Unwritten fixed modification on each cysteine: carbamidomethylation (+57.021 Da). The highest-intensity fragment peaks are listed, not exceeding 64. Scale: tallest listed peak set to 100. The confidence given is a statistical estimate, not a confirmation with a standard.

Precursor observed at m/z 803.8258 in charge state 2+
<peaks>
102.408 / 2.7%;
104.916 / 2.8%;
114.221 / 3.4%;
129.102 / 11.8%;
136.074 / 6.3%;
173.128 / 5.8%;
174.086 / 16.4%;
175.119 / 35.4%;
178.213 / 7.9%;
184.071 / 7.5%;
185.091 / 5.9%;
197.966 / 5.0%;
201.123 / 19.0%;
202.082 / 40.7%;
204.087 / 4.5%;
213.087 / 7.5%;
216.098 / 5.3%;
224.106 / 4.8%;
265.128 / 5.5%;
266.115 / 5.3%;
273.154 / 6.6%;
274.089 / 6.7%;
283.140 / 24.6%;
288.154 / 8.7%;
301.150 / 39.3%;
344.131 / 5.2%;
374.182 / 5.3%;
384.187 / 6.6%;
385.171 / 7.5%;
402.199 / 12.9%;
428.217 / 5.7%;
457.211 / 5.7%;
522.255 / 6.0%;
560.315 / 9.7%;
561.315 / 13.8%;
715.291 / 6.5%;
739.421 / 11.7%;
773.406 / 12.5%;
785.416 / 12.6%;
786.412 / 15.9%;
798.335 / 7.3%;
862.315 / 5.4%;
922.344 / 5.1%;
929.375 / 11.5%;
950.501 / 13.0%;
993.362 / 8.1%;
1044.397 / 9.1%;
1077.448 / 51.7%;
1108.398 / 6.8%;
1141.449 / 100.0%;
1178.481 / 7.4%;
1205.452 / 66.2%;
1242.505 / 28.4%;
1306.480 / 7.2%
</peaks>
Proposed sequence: NSVTPDMM[Oxidation]EEM[Oxidation]YK (confidence 80%); or NSVTPDM[Oxidation]MEEM[Oxidation]YK (confidence 20%)
The doubt is over which residue is modified.
Neutral mass: 1605.637 Da
Matched peaks, assuming the first:
- y1-H2O, 129.102
- immonium Y, 136.074
- a2, 174.086
- b2-H2O, 184.071
- b2, 202.082
- a3, 273.154
- b3-H2O, 283.140
- int SVT, 288.154
- b3, 301.150
- b4-H2O, 384.187
- b4-NH3, 385.171
- b4, 402.199
- y3, 457.211
- y4-CH4SO, 522.255
- y5, 715.291
- y6-CH4SO, 798.335
- y7-CH4SO, 929.375
- y7, 993.362
- y8-CH4SO, 1044.397
- y8, 1108.398
- y9-CH4SO, 1141.449
- y9, 1205.452
- y10-CH4SO, 1242.505

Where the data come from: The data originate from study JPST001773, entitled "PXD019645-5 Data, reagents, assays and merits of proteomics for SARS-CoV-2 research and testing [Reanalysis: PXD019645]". The peptides result from digestion with trypsin. Spectra from Orbitrap Fusion Lumos.